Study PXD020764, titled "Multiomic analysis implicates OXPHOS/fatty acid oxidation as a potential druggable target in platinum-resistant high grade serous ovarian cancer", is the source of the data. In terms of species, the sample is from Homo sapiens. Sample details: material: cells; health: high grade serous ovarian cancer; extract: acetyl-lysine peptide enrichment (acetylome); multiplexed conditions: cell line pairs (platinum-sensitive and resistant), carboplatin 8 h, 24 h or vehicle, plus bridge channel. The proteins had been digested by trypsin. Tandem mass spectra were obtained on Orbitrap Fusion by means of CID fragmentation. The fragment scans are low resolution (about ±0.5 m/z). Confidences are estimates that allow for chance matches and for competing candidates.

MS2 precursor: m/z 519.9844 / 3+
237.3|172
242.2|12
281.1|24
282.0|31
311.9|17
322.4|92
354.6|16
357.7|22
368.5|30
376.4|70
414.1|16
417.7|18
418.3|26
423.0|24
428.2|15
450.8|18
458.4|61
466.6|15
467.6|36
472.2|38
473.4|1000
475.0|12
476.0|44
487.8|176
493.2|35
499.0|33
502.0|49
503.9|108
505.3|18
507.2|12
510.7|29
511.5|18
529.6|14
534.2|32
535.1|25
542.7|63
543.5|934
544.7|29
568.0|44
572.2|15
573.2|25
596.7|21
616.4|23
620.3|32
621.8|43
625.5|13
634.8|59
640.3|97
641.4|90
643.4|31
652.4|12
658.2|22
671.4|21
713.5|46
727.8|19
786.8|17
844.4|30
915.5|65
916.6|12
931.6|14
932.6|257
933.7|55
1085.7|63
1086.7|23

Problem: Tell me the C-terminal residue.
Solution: K (lysine).

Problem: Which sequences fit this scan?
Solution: [TMT6plex]-VTLDWAK[Acetyl]PK[TMT6plex] (prob. 95%)

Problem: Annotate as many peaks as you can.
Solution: 473.4 [y2], 543.5 [b7++ or b3], 237.3 [y2++], 322.4 [y3++], 376.4 [y1], 915.5 [b6], 1085.7 [b7], 458.4 [b6++], 844.4 [b5], 1086.7 [b7 isotope], 916.6 [b6 isotope]

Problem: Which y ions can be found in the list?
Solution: y1, y2 and y3.

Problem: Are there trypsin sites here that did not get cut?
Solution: No missed cleavages.

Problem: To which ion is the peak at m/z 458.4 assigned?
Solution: m/z 458.4 is due to b6++, that is, the first 6 residues (VTLDWA), charge 2+.

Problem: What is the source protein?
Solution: Nucleolin (NCL, P19338), residues 640 to 648.